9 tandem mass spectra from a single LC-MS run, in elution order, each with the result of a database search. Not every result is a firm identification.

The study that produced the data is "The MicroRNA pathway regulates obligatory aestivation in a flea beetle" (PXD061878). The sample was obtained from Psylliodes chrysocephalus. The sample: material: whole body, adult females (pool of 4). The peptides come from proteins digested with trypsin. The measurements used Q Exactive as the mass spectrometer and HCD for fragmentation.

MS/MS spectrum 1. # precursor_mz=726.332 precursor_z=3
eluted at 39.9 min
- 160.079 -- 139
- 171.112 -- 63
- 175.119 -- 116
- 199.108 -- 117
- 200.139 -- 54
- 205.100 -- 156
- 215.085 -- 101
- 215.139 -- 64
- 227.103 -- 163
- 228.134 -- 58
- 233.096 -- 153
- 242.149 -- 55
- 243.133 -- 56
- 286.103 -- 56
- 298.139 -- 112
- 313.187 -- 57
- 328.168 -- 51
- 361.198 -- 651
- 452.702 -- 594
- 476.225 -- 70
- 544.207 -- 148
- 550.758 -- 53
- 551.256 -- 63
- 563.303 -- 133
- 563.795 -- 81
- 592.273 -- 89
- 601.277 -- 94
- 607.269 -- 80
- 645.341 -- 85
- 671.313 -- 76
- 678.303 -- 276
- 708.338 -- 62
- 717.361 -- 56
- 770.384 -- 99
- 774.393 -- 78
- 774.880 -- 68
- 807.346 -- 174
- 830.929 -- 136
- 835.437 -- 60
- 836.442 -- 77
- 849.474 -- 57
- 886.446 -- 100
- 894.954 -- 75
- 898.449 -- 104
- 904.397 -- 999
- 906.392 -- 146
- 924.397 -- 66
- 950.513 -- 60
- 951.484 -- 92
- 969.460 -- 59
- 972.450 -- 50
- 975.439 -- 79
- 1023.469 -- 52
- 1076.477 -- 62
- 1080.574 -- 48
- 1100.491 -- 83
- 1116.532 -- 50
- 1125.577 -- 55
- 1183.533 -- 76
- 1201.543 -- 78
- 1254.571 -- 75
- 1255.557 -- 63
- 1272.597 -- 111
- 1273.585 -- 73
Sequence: MTLTSHVQSDTAPEAMDWR at M+1 99%
Modifications: none | Bond coverage: 13 of 18 | Taxon: Psylliodes chrysocephalus
Ion assignments: 175.12 = y1; 199.11 = int PE-CO; 200.14 = int VQ-CO; 205.10 = a2; 215.09 = b2-H2O; 215.14 = int TL; 227.10 = int PE; 228.13 = int VQ; 233.10 = b2; 298.14 = int APE; 328.17 = b3-H2O; 361.20 = y2; 452.70 = y7(2+); 476.23 = y3; 544.21 = int PEAMD; 550.76 = b10(2+); 551.26 = b10(2+) 13C; 592.27 = b11-H2O(2+); 601.28 = b11(2+); 607.27 = y4; 671.31 = b6; 678.30 = y5; 770.38 = b7; 807.35 = y6; 898.45 = b8; 904.40 = y7; 972.45 = y17(2+); 975.44 = y8; 1076.48 = y9; 1100.49 = b10; 1183.53 = b11-H2O; 1201.54 = b11; 1254.57 = b12-H2O; 1255.56 = b12-NH3; 1272.60 = b12

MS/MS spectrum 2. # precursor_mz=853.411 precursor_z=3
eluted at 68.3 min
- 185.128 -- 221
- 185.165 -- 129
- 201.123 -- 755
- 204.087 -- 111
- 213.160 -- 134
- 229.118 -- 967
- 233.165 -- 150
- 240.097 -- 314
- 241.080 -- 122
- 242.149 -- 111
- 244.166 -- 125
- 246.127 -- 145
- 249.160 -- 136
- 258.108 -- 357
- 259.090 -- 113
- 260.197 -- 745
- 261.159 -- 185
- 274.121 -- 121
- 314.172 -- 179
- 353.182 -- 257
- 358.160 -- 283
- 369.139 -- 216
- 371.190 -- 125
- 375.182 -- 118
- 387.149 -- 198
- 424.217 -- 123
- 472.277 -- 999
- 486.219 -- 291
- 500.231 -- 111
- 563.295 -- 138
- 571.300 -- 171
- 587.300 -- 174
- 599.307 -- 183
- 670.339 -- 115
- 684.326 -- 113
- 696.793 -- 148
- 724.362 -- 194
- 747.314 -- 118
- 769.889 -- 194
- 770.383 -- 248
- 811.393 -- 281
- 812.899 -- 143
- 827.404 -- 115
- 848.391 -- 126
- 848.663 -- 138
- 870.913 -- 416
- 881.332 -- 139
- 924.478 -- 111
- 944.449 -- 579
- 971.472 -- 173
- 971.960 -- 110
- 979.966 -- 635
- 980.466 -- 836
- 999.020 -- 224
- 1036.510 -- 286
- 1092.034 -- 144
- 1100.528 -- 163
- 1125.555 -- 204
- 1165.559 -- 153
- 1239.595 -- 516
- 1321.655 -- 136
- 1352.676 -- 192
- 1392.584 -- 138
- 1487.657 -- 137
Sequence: VEEQLAFSDWINSNLSHDPDLK at M+1 99%
Modifications: none | Bond coverage: 17 of 21 | Taxon: Psylliodes chrysocephalus
Ion assignments: 185.13 = int LA; 201.12 = a2; 229.12 = b2; 240.10 = int EQ-H2O; 241.08 = int EE-H2O; 242.15 = int QL; 258.11 = int EQ; 259.09 = int EE; 260.20 = y2; 353.18 = int EQL-H2O; 358.16 = b3; 369.14 = int EEQ-H2O; 371.19 = int EQL; 387.15 = int EEQ; 472.28 = y4; 486.22 = b4; 587.30 = y5; 599.31 = b5; 670.34 = b6; 724.36 = y6; 769.89 = y13(2+); 811.39 = y7; 827.40 = y14(2+); 870.91 = y15(2+); 924.48 = y8; 944.45 = y16(2+); 979.97 = y17(2+); 980.47 = y17(2+) 13C; 1036.51 = y18(2+); 1092.03 = y19-NH3(2+); 1100.53 = y19(2+); 1125.56 = y10; 1239.60 = y11; 1352.68 = y12

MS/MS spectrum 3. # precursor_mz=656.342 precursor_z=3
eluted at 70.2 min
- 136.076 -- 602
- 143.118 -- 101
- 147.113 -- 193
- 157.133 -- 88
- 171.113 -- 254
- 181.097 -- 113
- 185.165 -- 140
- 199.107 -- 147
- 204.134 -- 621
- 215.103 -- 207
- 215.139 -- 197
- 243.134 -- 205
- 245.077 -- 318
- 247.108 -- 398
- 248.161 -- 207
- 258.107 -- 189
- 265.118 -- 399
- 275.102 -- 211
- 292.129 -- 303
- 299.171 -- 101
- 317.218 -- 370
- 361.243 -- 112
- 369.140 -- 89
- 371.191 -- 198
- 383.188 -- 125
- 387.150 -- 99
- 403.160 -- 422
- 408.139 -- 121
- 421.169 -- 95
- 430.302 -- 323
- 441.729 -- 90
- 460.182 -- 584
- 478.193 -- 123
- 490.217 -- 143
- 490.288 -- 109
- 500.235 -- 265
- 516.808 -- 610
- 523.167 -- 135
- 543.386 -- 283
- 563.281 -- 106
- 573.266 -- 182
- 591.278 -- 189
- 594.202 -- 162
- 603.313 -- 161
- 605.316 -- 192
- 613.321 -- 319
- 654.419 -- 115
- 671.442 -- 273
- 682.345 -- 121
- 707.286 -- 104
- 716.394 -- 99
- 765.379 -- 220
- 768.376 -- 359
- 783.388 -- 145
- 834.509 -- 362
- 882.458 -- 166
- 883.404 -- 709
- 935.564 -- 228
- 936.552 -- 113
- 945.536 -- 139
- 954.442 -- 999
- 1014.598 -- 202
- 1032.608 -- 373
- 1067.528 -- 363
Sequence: EYQGLVDEPTYQILLGK at M+1 99%
Modifications: none | Bond coverage: 12 of 16 | Taxon: Psylliodes chrysocephalus
Ion assignments: 136.08 = immonium Y; 143.12 = int GL-CO; 147.11 = y1; 171.11 = int GL; 181.10 = int PT-H2O; 199.11 = int PT; 204.13 = y2; 215.10 = int VD; 245.08 = int DE; 265.12 = a2; 275.10 = b2-H2O; 292.13 = int YQ; 299.17 = int QGL; 317.22 = y3; 403.16 = b3-H2O; 421.17 = b3; 430.30 = y4; 460.18 = b4-H2O; 478.19 = b4; 516.81 = y9(2+); 543.39 = y5; 563.28 = a5; 573.27 = b5-H2O; 591.28 = b5; 603.31 = int PTYQI; 654.42 = y6-NH3; 671.44 = y6; 716.39 = int PTYQIL; 834.51 = y7; 935.56 = y8; 1014.60 = y9-H2O; 1032.61 = y9

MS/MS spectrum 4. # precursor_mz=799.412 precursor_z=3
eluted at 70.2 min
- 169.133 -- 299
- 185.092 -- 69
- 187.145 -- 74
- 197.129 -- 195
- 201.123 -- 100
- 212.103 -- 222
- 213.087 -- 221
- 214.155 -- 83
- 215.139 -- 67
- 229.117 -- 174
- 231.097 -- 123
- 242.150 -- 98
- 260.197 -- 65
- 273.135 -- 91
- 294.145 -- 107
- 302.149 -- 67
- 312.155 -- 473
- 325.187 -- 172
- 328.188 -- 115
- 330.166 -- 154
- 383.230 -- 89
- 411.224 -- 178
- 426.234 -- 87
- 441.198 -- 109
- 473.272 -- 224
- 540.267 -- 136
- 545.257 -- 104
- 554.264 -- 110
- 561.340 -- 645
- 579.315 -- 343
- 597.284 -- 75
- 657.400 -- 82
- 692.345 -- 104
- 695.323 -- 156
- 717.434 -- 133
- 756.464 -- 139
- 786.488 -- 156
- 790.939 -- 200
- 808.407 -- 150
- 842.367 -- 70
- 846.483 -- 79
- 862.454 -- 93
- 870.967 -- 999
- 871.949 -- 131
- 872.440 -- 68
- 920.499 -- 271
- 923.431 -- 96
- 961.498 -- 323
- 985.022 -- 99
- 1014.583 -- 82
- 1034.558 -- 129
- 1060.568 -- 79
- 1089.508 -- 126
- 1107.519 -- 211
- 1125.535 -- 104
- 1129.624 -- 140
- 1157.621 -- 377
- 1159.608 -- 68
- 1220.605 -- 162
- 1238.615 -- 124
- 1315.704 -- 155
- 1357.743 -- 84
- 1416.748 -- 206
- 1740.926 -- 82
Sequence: NWSAHVIDTTLPVDEGVPGFLK at M+1 99%
Modifications: none | Bond coverage: 10 of 21 | Taxon: Psylliodes chrysocephalus
Ion assignments: 260.20 = y2; 273.14 = a2; 302.15 = int PGF; 312.16 = int PVD; 328.19 = int VID; 330.17 = int IDT; 441.20 = int PVDE; 554.26 = b10-H2O(2+); 561.34 = y5; 579.32 = y11(2+); 597.28 = int PVDEGV; 695.32 = b6; 717.43 = y7; 808.41 = b7; 923.43 = b8; 961.50 = y9; 1060.57 = y10; 1107.52 = b10-H2O; 1125.54 = b10; 1157.62 = y11; 1220.61 = b11-H2O; 1238.62 = b11

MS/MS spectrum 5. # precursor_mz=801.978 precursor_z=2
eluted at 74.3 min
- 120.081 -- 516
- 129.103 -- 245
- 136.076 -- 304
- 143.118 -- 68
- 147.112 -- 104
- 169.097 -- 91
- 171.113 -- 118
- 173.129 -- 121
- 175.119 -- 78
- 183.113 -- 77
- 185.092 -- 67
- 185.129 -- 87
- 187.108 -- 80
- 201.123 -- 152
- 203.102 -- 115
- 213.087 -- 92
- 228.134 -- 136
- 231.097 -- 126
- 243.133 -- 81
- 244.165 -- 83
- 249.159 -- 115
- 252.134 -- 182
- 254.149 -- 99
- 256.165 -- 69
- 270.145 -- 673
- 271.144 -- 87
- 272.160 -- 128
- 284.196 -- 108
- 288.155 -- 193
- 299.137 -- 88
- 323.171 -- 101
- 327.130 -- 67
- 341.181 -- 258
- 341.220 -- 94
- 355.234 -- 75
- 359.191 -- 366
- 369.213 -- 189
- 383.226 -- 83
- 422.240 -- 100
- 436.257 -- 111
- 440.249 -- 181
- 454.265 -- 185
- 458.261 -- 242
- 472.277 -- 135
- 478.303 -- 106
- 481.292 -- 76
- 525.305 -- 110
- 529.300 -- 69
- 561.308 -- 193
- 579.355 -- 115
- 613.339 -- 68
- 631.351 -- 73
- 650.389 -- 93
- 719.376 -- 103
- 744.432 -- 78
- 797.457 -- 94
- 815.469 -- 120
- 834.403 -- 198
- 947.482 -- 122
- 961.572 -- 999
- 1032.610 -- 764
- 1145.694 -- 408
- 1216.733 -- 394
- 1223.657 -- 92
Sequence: ISSVAIAPTLATFLAK 75%
Ion assignments: 120.08 = immonium F; 129.10 = y1-H2O; 143.12 = int VA-CO; 147.11 = y1; 169.10 = int AP; 171.11 = int VA; 173.13 = a2; 183.11 = b2-H2O; 185.13 = int AI; 187.11 = int SV; 201.12 = b2; 256.17 = int AIA; 270.15 = b3-H2O; 284.20 = int VAI; 288.16 = b3; 355.23 = int VAIA; 369.21 = b4-H2O; 440.25 = b5-H2O; 458.26 = b5; 478.30 = y4; 481.29 = y9(2+); 579.36 = y5; 650.39 = y6; 961.57 = y9; 1032.61 = y10; 1145.69 = y11; 1216.73 = y12

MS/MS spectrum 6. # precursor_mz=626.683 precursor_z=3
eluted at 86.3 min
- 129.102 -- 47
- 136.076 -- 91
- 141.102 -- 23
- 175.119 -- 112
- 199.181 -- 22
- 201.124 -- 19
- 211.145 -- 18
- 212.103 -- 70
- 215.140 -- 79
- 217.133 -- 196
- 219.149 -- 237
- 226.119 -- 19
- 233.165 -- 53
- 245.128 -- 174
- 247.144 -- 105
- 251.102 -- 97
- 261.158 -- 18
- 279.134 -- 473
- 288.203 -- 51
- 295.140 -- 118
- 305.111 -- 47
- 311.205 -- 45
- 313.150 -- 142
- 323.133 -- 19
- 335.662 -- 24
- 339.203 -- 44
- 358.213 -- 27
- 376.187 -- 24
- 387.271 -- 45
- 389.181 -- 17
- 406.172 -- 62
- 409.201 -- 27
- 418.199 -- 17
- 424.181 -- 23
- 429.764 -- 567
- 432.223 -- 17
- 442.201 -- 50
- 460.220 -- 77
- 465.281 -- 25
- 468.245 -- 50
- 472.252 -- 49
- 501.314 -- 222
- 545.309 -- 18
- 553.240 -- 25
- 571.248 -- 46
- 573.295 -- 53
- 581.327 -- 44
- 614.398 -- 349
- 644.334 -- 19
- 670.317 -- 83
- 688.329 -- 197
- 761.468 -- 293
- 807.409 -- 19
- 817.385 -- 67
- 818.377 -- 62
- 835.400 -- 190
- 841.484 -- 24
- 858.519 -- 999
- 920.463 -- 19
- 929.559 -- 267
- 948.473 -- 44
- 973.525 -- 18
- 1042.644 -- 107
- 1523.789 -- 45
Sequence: FVEPNTFLAPFLNVIR at M+1 99%
Modifications: none | Bond coverage: 12 of 15 | Taxon: Psylliodes chrysocephalus
Ion assignments: 175.12 = y1; 212.10 = int PN; 217.13 = int PF-CO; 219.15 = a2; 233.17 = int FL-CO; 245.13 = int PF; 247.14 = b2; 261.16 = int FL; 288.20 = y2; 295.14 = int PNT-H2O; 313.15 = int PNT; 358.21 = int PFL; 376.19 = b3; 387.27 = y3; 429.76 = y7(2+); 460.22 = int PNTF; 465.28 = y8(2+); 472.25 = int PFLN; 501.31 = y4; 614.40 = y5; 670.32 = b6-H2O; 688.33 = b6; 761.47 = y6; 817.39 = b7-H2O; 818.38 = b7-NH3; 835.40 = b7; 841.48 = y7-NH3; 858.52 = y7; 929.56 = y8; 948.47 = b8; 1042.64 = y9

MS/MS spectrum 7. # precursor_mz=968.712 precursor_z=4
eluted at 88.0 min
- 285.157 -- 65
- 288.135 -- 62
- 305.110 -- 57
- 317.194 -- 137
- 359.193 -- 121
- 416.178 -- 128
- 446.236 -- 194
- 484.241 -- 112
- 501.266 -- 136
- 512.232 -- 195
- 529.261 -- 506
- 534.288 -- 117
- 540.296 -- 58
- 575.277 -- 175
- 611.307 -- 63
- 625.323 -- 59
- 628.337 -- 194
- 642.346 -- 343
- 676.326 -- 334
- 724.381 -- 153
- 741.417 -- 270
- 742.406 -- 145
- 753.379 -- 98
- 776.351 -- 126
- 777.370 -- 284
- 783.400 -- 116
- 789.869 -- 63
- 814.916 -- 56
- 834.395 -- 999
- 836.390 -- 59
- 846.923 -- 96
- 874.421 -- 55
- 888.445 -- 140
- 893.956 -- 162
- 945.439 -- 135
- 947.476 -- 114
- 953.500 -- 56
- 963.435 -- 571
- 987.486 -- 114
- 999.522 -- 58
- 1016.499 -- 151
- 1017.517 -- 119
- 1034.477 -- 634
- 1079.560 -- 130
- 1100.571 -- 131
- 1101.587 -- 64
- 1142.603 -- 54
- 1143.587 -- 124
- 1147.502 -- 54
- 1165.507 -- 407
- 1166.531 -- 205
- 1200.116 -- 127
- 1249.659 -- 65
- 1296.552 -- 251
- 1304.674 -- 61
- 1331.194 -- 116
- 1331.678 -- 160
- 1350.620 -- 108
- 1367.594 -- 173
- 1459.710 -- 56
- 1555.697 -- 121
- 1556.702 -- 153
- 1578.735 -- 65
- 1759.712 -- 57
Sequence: LSDNVIVFQGAGEANLGIAQLC[+57.0215]TMAMMAEGTTEEAAR at M+2 90%
Modifications: carbamidomethylation on C22 | Bond coverage: 15 of 36 | Taxon: Psylliodes chrysocephalus
Ion assignments: 285.16 = int NLG; 317.19 = y3; 416.18 = int SDNV; 446.24 = y4; 501.27 = a5; 512.23 = b5-NH3; 529.26 = b5; 575.28 = y5; 625.32 = b6-NH3; 642.35 = b6; 676.33 = y6; 724.38 = b7-NH3; 741.42 = b7; 777.37 = y7; 834.40 = y8; 945.44 = y9-H2O; 963.44 = y9; 999.52 = b9-NH3; 1034.48 = y10; 1147.50 = y11-H2O; 1165.51 = y11; 1296.55 = y12; 1367.59 = y13; 1556.70 = y30-NH3(2+); 1759.71 = y16

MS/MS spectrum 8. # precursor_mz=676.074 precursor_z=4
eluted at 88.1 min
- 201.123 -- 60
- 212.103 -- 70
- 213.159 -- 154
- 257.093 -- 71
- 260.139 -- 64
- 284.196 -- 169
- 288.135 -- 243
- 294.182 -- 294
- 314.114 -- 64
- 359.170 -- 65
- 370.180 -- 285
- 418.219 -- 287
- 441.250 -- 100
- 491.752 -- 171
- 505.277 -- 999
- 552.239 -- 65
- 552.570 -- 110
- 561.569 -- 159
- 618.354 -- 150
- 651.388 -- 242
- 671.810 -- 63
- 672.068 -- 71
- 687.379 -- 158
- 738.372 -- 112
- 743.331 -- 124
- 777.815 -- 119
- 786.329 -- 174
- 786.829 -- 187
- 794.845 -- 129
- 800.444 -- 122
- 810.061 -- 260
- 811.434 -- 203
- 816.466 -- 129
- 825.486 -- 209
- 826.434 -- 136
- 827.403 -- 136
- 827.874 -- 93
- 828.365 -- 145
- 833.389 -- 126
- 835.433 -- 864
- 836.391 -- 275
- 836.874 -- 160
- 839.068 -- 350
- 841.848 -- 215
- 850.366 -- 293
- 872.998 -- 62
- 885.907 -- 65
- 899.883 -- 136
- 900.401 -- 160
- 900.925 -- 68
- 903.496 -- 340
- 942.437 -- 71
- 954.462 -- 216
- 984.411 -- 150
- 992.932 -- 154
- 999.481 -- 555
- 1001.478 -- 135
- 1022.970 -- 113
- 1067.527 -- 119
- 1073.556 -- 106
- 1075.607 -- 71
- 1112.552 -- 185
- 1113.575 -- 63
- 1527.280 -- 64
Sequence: WSGVNINMEQFLNQVGEVIPNFK with a calcium ion in place of two protons (+37.947 Da); the site is not settled 40%
Ion assignments: 294.18 = y2; 505.28 = y4; 618.35 = y5; 671.81 = precursor-NH3(4+); 672.07 = precursor-NH3(4+) 13C; 903.50 = y8; 1022.97 = y17(2+)

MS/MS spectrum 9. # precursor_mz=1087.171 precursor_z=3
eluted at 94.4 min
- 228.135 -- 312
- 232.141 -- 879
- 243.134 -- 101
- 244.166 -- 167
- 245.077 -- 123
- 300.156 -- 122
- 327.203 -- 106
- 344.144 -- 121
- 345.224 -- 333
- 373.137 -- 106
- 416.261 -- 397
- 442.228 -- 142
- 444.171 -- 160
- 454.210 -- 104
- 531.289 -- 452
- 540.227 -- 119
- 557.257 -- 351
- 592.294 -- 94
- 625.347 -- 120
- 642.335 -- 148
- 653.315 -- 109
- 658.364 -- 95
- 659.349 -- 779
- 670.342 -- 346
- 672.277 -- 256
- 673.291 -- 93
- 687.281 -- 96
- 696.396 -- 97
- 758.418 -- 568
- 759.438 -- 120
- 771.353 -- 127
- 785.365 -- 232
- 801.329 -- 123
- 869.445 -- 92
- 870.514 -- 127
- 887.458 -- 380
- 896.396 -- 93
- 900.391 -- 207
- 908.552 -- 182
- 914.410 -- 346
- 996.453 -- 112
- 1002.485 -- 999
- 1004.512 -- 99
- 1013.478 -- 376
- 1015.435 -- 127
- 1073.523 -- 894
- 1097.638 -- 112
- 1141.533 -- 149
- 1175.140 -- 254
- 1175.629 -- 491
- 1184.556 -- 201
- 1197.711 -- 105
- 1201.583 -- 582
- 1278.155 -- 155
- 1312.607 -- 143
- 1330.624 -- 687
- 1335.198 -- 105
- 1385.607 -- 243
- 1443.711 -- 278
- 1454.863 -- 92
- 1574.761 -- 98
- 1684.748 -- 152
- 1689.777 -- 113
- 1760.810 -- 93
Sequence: INVDDIDEVQDELADMLEQADEVQDALGR at M+1 99%
Modifications: none | Bond coverage: 25 of 28 | Taxon: Psylliodes chrysocephalus
Ion assignments: 228.14 = b2; 232.14 = y2; 243.13 = int EL; 245.08 = int DE; 300.16 = int LAD; 327.20 = b3; 344.14 = int DDI; 345.22 = y3; 373.14 = int QDE; 416.26 = y4; 442.23 = b4; 444.17 = int NVDD; 531.29 = y5; 540.23 = b5-NH3; 557.26 = b5; 592.29 = y11-H2O(2+); 653.32 = b6-NH3; 659.35 = y6; 670.34 = b6; 758.42 = y7; 785.37 = b7; 869.45 = y8-H2O; 887.46 = y8; 896.40 = b8-H2O; 914.41 = b8; 996.45 = b9-NH3; 1002.49 = y9; 1013.48 = b9; 1073.52 = y10; 1141.53 = b10; 1184.56 = y11-NH3; 1201.58 = y11; 1312.61 = y12-H2O; 1330.62 = y12; 1385.61 = b12; 1443.71 = y13; 1574.76 = y14; 1684.75 = b15; 1689.78 = y15; 1760.81 = y16